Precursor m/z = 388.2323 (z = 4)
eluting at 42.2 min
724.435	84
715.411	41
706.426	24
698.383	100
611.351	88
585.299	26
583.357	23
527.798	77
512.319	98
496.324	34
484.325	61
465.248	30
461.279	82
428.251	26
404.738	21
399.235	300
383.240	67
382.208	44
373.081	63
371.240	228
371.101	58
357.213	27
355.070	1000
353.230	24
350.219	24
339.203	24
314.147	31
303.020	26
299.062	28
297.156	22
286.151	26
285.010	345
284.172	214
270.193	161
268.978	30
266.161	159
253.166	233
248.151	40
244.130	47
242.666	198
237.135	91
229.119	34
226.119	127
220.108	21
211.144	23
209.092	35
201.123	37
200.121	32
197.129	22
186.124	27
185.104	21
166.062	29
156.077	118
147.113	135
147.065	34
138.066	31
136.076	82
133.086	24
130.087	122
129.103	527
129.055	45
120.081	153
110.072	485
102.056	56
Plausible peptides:
- LRELADKLDLVHK (firm, 99%)
Modifications: none | Mass error: +0.8 ppm | Bond coverage: 11 of 12 | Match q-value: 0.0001 | Source protein: Apolipoprotein L 10A (Apol10a, Q8CCA5) | Stretches of unproven order: L1-R2
Labelled peaks:
147.113,y1
284.172,y2
383.240,y3
496.324,y4
611.351,y5
724.435,y6
270.193,b2
399.235,b3
200.121,b3++
512.319,b4
583.357,b5
698.383,b6
527.798,b9++
129.103,y1-H2O
130.087,y1-NH3
266.161,y2-H2O
706.426,y6-H2O
253.166,b2-NH3
382.208,b3-NH3
248.151,b4-NH3++
404.738,b7-H2O++
461.279,b8-H2O++
371.240,a3
484.325,a4
201.123,internal LD-CO
229.119,internal LD
237.135,internal VH
244.130,internal DK
286.151,internal RE
350.219,internal LVH
357.213,internal DKL
428.251,internal LADK
465.248,internal DLVH
102.056,imm E
110.072,imm H

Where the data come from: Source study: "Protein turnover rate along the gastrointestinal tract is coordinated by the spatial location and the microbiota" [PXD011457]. Sample origin: Mus musculus. The sample: fraction: SAX fraction pH 3. The digest was prepared with trypsin. Fragmentation: HCD.